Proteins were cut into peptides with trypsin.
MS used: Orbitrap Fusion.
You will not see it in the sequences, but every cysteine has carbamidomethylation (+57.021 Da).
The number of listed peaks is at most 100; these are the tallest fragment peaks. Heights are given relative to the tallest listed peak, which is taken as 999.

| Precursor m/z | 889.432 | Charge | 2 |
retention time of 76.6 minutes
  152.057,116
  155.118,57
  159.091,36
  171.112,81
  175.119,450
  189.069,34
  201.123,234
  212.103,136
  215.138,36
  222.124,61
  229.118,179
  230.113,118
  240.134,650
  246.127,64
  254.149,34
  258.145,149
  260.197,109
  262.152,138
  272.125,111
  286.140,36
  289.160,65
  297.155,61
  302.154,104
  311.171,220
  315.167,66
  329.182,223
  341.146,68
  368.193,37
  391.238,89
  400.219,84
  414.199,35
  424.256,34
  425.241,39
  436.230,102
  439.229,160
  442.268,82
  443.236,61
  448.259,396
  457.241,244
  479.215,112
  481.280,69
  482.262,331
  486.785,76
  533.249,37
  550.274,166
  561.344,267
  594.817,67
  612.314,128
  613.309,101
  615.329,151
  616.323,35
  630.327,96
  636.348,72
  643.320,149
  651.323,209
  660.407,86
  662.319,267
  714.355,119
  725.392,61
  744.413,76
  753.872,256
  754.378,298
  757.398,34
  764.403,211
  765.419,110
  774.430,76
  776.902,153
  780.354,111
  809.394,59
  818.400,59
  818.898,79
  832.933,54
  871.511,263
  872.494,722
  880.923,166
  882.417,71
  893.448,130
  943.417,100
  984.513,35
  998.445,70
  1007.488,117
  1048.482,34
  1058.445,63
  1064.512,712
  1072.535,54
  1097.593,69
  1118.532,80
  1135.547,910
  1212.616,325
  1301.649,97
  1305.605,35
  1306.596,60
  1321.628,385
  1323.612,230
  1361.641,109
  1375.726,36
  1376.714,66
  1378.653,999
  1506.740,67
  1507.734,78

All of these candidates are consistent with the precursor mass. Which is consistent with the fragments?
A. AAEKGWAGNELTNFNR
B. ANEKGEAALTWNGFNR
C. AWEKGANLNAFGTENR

The answer is A.

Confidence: confident, 99%
Fragment matches: 159.09 imm W, 175.12 y1, 215.14 internal LT, 240.13 internal EK-H2O, 258.15 internal EK, 272.13 b3, 289.16 y2, 297.16 internal EKG-H2O, 311.17 internal AEK-H2O, 315.17 internal EKG, 329.18 internal AEK, 400.22 b4, 414.20 internal GNEL, 436.23 y3, 439.23 b5-H2O, 457.24 b5, 533.25 y4-NH3, 550.27 y4, 615.33 a6, 643.32 b6, 651.32 y5, 714.36 b7, 753.87 y13^2+, 754.38 y13^2+ M+1, 764.40 y6, 809.39 y14-H2O^2+, 818.40 y14^2+, 818.90 y14^2+ M+1, 880.92 p-NH3^2+, 893.45 y7, 1007.49 y8, 1064.51 y9, 1118.53 y10-NH3, 1135.55 y10, 1321.63 y11, 1378.65 y12, 1506.74 y13, 1507.73 y13 M+1